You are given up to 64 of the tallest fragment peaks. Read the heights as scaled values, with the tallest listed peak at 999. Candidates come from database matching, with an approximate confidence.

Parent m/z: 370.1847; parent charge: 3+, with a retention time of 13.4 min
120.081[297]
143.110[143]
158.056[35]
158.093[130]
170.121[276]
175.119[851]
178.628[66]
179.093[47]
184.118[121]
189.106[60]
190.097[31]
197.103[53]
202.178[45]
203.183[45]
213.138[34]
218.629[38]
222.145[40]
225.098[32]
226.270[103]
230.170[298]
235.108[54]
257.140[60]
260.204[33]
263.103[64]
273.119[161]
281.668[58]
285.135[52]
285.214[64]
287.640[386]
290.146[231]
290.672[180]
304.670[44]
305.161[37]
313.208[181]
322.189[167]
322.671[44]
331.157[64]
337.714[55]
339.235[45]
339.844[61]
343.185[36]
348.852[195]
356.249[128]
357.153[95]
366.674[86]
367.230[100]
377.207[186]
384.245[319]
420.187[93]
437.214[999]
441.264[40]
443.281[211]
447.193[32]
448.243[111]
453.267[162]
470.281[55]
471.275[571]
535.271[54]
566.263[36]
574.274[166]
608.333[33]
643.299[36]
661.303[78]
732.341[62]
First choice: [TMT6plex]-M[Oxidation]AQDGWR (confidence 85%); alternatively another sequence or form (confidence 15%)
PTMs: a TMT 6/10/11-plex tag on the N-terminus and oxidation on M1
Chemical formula: C44[13C]4H74N13[15N]O14S
Calculated monoisotopic mass: 1107.5334 Da
Precursor mass error: -1.0 ppm
Matched intensity: 28%
Bond coverage: 3 of 6
Measured neutral mass: 1107.532 Da
Stretches of unproven order: Q3-W6
Explained peaks:
y1 175.12
y5 661.30
y5^2 331.16
y6 732.34
y6^2 366.67
b1 377.21
b2 448.24
y1-NH3 158.09
y2-H2O 343.19
y5-H2O 643.30
b2-CH4SO 384.25
precursor-CH4SO^3 348.85
cleaved tag 230.17

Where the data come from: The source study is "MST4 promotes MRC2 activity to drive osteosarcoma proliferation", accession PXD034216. Taxon: Homo sapiens. The sample: strain: SaOS-2; material: osteosarcoma cells; tmt mix: MST4 overexpression and empty vector control, three replicates each. Proteins were proteolysed with trypsin. How were the spectra acquired? On Orbitrap Fusion, using HCD.